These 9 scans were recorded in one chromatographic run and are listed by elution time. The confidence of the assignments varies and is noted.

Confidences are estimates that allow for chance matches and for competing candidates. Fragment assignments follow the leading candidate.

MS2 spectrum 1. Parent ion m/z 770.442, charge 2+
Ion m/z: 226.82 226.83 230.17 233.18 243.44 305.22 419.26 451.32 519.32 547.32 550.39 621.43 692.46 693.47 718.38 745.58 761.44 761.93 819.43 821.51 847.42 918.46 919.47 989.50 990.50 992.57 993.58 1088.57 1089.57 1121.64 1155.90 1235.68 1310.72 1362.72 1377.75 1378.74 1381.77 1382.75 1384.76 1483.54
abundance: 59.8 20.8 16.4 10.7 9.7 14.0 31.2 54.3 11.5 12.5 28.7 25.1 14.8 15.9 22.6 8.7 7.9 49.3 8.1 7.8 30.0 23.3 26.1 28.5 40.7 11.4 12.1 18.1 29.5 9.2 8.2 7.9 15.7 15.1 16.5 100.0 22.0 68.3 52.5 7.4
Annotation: y1 = 451.32, b7 M+1 = 990.50, b1 = 419.26, b5 = 847.42, b8 M+1 = 1089.57, y2 = 550.39, b7 = 989.50, b6 M+1 = 919.47, y3 = 621.43, b6 = 918.46, b4 = 718.38, b8 = 1088.57, y4 M+1 = 693.47, y4 = 692.46, cleaved tag = 305.22, b2 = 547.32, y7 M+1 = 993.58, a2 = 519.32, y7 = 992.57, a5 = 819.43, prec-NH3++ = 761.44, y5 = 821.51
Matches:
1) (+304.21)-NQGNEAAVK(+304.21) as its M+1 isotope (prob. 99%)
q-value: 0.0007 | Taxon: Bdellovibrio bacteriovorus | Order taken from the database: G3-N4

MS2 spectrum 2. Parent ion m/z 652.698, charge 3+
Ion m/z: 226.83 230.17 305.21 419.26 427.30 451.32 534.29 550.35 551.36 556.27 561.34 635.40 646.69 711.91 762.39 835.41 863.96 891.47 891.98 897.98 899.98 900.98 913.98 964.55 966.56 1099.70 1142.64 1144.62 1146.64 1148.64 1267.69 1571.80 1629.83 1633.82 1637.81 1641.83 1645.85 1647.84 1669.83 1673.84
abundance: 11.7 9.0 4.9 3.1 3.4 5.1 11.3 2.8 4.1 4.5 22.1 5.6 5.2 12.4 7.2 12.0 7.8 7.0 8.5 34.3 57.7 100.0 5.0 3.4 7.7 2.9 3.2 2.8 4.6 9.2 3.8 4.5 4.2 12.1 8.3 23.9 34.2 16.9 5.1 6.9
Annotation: y4++ = 561.34, y7++ = 711.91, b5 = 835.41, b2 = 534.29, prec-H2O+++ = 646.69, y1 = 451.32, cleaved tag = 305.21, b1 = 419.26
Matches:
1) (+304.21)-NDVSDSEK(+304.21)K(+304.21) plus a sodium ion in place of a proton (+21.982 Da), site not determined (prob. 40%)

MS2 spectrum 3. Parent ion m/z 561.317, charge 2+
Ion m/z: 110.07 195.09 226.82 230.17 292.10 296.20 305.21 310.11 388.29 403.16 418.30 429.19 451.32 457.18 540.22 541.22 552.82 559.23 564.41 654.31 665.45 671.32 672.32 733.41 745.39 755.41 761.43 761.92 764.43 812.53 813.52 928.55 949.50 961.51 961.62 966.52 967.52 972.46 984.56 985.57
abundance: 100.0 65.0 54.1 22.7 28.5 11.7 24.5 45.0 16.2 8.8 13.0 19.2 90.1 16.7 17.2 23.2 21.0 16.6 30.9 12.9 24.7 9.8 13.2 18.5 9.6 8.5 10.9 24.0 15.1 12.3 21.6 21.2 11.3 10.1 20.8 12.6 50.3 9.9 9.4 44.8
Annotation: imm(H) = 110.07, y1 = 451.32, b2 = 195.09, b3 = 310.11, y2 = 564.41, b3-H2O = 292.10, y3 = 665.45, cleaved tag = 305.21, a4 = 429.19, b5-H2O = 540.22, b4 = 457.18, y4 = 812.53, b6 = 671.32, y6 = 984.56
Matches:
1) HGDFTIK(+304.21) (prob. 99%)
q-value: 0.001 | Order taken from the database: none

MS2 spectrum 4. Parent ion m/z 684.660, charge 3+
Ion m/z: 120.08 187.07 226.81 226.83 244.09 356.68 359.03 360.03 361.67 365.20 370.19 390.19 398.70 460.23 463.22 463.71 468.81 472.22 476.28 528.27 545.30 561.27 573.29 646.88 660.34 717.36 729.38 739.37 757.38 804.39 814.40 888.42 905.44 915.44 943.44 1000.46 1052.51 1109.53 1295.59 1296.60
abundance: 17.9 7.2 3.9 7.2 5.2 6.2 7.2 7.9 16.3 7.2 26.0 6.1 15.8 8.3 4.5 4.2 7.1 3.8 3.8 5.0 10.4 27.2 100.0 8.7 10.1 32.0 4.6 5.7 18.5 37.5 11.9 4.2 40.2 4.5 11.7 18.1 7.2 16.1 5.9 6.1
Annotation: b3 = 573.29, y9 = 905.44, y8 = 804.39, y7 = 717.36, y5 = 561.27, b5 = 757.38, b8 = 1000.46, imm(F) = 120.08, y11 = 1109.53, b6 = 814.40, b7 = 943.44, a3 = 545.30, y6 = 660.34, y4 = 460.23, internal GE = 187.07, y10 = 1052.51, y13 M+1 = 1296.60, y13 = 1295.59, b5-H2O = 739.37, internal GEG = 244.09, a5 = 729.38, a7 = 915.44, y9-NH3 = 888.42, b2 = 476.28
Matches:
1) (+304.21)-NGN(-17.03)PSGEGFTSGVTNNGR (prob. 60%)
2) (+304.21)-N(-17.03)GNPSGEGFTSGVTNNGR (prob. 15%)

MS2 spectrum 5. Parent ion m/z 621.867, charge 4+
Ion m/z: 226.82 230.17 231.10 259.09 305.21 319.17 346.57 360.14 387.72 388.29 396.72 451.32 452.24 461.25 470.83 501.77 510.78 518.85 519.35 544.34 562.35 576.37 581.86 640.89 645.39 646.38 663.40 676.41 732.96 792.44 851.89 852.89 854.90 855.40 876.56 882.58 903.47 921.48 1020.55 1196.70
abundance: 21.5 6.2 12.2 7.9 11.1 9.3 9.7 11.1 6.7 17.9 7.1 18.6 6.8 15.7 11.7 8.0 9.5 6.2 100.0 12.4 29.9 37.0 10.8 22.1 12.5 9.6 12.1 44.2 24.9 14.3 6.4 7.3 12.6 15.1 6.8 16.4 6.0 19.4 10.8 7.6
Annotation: y4++ = 519.35, y7++ = 676.41, y5++ = 576.37, b2 = 562.35, y8++ = 732.96, y6++ = 640.89, b5 = 921.48, y1 = 451.32, b5++ = 461.25, b4 = 792.44, b3-H2O = 645.39, b2-H2O = 544.34, internal TE = 231.10, b3 = 663.40, y3++ = 470.83, cleaved tag = 305.21, internal TEE = 360.14, b6 = 1020.55, y4+++ = 346.57, b6++ = 510.78, b6-H2O++ = 501.77, internal EE = 259.09, b4++ = 396.72, b5-H2O++ = 452.24, b4-H2O++ = 387.72, b5-H2O = 903.47
Matches:
1) EK(+304.21)TEEVIAENPGK(+304.21)K(+304.21) (prob. 99%)
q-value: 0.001 | Order taken from the database: E1-K2, G12-K13

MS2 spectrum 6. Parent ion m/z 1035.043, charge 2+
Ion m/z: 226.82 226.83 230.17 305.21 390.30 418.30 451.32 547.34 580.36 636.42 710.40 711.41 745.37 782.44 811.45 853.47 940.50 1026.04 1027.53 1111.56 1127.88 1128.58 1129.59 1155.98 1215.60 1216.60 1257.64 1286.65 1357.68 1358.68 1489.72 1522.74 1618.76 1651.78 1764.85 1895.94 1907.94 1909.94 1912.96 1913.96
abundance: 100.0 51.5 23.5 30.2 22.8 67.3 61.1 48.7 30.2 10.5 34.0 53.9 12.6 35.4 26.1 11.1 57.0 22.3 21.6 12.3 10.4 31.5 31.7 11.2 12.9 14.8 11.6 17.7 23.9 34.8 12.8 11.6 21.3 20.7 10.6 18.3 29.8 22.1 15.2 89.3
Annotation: b1 = 418.30, y1 = 451.32, b5 = 940.50, y3 = 711.41, b2 = 547.34, y4 = 782.44, y10 = 1358.68, b3 = 710.40, b7 M+1 = 1129.59, b7 = 1128.58, y2 = 580.36, cleaved tag = 305.21, b4 = 811.45, b10 = 1357.68, a1 = 390.30, prec-NH3++ = 1026.04, b6 = 1027.53, b9 = 1286.65, b8 M+1 = 1216.60, b8 = 1215.60, y8-NH3 = 1111.56, y9 = 1257.64, y5 = 853.47
Matches:
1) (+304.21)-IEYTESTSAAMEK(+304.21) as its M+1 isotope (prob. 99%)
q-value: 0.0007 | Order taken from the database: none

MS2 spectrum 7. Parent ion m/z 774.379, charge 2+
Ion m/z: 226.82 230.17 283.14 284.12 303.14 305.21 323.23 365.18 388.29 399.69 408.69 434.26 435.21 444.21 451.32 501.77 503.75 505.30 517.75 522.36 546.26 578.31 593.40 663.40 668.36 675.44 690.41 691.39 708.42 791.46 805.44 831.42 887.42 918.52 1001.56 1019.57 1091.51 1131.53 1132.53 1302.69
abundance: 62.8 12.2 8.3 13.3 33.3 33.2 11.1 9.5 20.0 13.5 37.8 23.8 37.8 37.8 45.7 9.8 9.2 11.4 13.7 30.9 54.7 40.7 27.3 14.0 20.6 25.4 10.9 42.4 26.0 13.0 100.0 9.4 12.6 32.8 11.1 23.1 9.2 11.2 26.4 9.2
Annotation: y2 = 303.14, cleaved tag = 305.21, b7 M+1 = 1132.53, b1 = 434.26, b3 = 668.36, b2 = 505.30, b7 = 1131.53, b4 = 831.42
Matches:
1) (+304.21)-EAYYENGIHF as its M+1 isotope (prob. 80%)

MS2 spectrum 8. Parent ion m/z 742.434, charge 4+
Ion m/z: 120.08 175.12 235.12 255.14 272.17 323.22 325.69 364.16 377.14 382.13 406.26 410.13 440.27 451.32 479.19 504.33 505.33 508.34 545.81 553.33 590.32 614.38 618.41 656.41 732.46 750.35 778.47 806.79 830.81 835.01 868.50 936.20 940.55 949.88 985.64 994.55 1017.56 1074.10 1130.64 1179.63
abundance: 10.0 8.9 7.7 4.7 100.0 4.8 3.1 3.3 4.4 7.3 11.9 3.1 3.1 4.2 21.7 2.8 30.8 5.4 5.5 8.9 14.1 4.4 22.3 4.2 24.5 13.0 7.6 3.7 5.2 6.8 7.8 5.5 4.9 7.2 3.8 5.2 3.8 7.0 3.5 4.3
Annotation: b1 = 406.26, imm(F) = 120.08, b2 = 553.33, b14++ = 1074.10, y2 = 508.34, y1 = 451.32, b13++ = 1017.56
Matches:
1) (+304.21)-TFPFASPALDK(+304.21)VEIVNVGK(+304.21) plus a sodium ion in place of a proton (+21.982 Da), site not determined (prob. 30%)
2) (+304.21)-TFPFASPALDK(+304.21)VELVNVGK(+304.21) with a sodium ion in place of a proton (+21.982 Da) (unlocalised) (prob. 10%)

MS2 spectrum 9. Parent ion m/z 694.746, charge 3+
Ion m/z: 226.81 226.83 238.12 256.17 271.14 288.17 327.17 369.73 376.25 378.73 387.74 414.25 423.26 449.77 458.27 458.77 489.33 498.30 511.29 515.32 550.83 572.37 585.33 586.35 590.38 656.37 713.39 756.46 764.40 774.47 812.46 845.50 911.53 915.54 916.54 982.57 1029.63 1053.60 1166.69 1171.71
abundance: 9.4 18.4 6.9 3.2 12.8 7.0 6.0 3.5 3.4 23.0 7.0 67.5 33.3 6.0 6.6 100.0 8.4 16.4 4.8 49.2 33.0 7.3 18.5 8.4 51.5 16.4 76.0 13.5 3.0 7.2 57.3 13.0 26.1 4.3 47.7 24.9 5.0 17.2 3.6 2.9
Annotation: y7 = 713.39, y8 = 812.46, b3 = 590.38, b7 = 916.54, y9 = 911.53, y10 = 982.57, y5 = 585.33, y11 = 1053.60, y6 = 656.37, y4 = 498.30, b5-H2O = 756.46, b6 = 845.50, y2-NH3 = 271.14, b2 = 489.33, b3-H2O = 572.37, b5 = 774.47, y2 = 288.17, internal PSAA = 327.17, b8 = 1029.63, internal PSAALA = 511.29, y12 = 1166.69, b1 = 376.25, internal AAL = 256.17, b10 = 1171.71
Matches:
1) (+304.21)-ALTPSAALAAVVGASPLP(+15.99)R (prob. 75%)

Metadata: The protease here was trypsin. The peptides were measured on Orbitrap Fusion Lumos.